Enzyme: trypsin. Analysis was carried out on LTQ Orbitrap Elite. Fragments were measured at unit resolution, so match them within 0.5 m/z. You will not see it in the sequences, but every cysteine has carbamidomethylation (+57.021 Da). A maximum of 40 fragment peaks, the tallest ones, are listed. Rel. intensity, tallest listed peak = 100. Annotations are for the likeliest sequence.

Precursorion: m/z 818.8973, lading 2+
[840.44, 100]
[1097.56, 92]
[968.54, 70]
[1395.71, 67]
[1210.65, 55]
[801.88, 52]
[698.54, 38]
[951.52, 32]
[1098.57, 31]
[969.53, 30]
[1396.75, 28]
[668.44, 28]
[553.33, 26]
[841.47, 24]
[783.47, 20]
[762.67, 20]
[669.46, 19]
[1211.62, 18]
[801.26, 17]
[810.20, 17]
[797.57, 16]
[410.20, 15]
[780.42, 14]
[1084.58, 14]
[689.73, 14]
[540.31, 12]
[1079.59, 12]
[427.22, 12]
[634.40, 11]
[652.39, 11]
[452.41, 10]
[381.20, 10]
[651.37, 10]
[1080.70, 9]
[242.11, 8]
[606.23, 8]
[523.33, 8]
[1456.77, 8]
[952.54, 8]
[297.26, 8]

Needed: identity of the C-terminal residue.
Residue: arginine (R).

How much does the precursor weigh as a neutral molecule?
In daltons, 1635.780, from (m/z − 1.00728) × 2.

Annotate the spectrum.
* 381.20 = y3
* 452.41 = y4
* 553.33 = y5
* 668.44 = y6
* 783.47 = y7
* 840.44 = y8
* 968.54 = y9
* 1097.56 = y10
* 1210.65 = y11
* 606.23 = y11^2
* 1395.71 = y13
* 698.54 = y13^2
* 762.67 = y14^2
* 242.11 = b2
* 427.22 = b4
* 540.31 = b5
* 669.46 = b6
* 797.57 = b7
* 1084.58 = b10
* 1456.77 = b14
* 1079.59 = y10-H2O
* 410.20 = b4-NH3
* 523.33 = b5-NH3
* 652.39 = b6-NH3
* 780.42 = b7-NH3
* 651.37 = y6-NH3 or b6-H2O
* 951.52 = b9-H2O or y9-NH3
* 810.20 = p-H2O^2
* 841.47 = y8 isotope
* 1080.70 = y10-H2O isotope
* 1098.57 = y10 isotope
* 1211.62 = y11 isotope
* 1396.75 = y13 isotope

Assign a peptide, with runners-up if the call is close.
LQGQLEQGDDTAAER(+6)
Assignment confidence: 99%

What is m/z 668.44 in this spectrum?
The peak at m/z 668.44 is the ion y6, which here means the last 6 residues (DTAAER), charge 1+.

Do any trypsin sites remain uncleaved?
None.

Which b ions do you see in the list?
b2, b4, b5, b6, b7, b10 and b14.

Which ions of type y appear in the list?
y3, y4, y5, y6, y7, y8, y9, y10, y11, y13 and y14.